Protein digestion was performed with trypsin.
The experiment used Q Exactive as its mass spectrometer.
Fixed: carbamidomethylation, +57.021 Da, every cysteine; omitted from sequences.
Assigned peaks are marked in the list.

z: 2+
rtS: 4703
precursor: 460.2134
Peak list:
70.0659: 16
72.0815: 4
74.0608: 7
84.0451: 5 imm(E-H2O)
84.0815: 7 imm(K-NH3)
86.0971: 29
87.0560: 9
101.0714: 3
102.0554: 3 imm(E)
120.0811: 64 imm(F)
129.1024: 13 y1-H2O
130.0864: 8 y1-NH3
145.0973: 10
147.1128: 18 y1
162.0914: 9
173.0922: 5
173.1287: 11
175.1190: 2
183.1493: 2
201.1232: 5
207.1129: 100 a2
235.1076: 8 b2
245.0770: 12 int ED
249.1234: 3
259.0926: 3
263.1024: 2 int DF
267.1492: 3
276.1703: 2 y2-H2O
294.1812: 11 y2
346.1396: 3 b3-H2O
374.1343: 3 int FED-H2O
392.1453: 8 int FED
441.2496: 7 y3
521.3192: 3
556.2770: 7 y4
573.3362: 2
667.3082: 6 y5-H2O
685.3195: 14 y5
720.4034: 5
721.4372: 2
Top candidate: SFEDFFK (confidence 99%)
Molecular formula: C45H58N8O13
Error: -0.1 ppm
Backbone bonds with an ion: 5 of 6
Measured neutral mass: 918.412 Da
Residues the ladder does not order: S1-F2